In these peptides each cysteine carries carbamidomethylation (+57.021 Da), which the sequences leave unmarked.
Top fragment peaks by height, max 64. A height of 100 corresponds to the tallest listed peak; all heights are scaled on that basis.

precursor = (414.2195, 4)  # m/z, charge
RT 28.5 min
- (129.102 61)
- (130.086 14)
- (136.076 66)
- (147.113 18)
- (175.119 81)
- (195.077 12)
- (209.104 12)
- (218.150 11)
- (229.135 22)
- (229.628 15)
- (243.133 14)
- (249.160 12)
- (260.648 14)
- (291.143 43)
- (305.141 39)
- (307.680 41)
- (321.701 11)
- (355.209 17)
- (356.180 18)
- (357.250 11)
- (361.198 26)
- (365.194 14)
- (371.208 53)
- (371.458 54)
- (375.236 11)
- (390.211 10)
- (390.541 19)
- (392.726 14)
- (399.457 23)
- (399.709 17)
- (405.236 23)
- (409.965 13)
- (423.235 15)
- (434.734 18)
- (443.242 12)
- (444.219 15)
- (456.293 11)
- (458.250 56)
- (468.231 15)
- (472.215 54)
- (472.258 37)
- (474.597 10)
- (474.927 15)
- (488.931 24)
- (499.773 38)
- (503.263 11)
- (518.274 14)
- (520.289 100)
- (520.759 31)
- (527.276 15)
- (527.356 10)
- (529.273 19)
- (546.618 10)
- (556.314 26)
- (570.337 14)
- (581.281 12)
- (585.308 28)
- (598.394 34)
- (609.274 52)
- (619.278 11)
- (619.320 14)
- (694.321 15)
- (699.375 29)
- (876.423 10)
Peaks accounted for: 175.119 is y1+ +R; 361.198 is y2+ +W; 458.250 is y3+ +P; 229.628 is y3++; 307.680 is y4++ +R; 365.194 is y5++ +D; 472.258 is y7++ +LT; 585.308 is y9++ +PE; 390.541 is y9+++; 371.208 is y11++++ +RR; 243.133 is b4++; 356.180 is b6++ +PE; 520.759 is b9++ +LTD; 468.231 is b4-NH3+; 694.321 is b6-NH3+; 409.965 is parent-NH3++++; 371.458 is y11++++ iso1
Putative peptide: GDRRPELTDRPWR (99%)
Monoisotopic mass: 1652.8495 Da
Mass error: -0.4 ppm
Matched intensity: 34%
Bonds covered: 8 of 12
Source protein: Protein Shroom2 (SHROOM2, Q13796)
Residues: 359-371
Organism: Homo sapiens

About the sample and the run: The specimen is from Homo sapiens. Sample details: clinical group: histologically normal; time: fetal; material: ovary; extract: basic reversed-phase peptide fractionation; method: basic reversed-phase fractionation, LTQ Orbitrap Elite; fraction: 01. Digestion: trypsin. Fragmentation by HCD.